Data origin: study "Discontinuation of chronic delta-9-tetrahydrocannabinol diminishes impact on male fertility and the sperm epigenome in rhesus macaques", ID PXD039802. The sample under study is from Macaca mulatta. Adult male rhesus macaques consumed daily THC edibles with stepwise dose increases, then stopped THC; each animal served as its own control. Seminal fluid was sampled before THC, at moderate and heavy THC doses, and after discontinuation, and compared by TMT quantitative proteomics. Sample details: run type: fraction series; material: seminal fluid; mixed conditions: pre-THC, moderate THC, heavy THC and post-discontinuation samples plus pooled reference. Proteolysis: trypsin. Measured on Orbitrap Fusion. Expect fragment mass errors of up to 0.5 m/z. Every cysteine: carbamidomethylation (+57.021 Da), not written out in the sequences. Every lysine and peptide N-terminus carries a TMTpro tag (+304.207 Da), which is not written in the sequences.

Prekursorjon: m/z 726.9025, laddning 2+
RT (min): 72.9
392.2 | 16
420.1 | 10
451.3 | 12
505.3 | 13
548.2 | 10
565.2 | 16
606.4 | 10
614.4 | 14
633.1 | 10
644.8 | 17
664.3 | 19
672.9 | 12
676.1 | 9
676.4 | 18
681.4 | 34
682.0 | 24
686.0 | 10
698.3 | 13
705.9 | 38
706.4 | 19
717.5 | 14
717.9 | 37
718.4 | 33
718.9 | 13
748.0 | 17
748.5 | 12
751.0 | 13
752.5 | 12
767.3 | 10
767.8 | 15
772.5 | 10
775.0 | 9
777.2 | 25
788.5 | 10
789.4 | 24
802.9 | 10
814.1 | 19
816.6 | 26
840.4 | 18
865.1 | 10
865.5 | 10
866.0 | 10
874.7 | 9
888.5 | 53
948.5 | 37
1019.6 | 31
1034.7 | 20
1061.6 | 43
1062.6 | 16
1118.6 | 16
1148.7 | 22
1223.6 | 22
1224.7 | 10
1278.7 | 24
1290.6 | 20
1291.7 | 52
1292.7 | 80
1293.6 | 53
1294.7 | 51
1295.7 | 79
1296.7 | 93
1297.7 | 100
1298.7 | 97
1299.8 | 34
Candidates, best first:
  SLGNIVMVCR	99%
Modifications: only the fixed ones
Chemical formula: C55[13C]7H110N16[15N]2O17S2
Monoisotopic mass: 1451.7913 Da
Explained intensity: 25%
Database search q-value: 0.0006
Precursor neutral mass: 1451.790 Da
Peak annotations:
392.2 b1
505.3 b2
548.2 y4-NH3
565.2 y4
664.3 y5
676.4 b4
717.9 prec-H2O^2
772.5 b5-NH3
777.2 y6
789.4 b5
888.5 b6
948.5 y8
1019.6 b7
1061.6 y9
1062.6 y9+i
1118.6 b8
1278.7 b9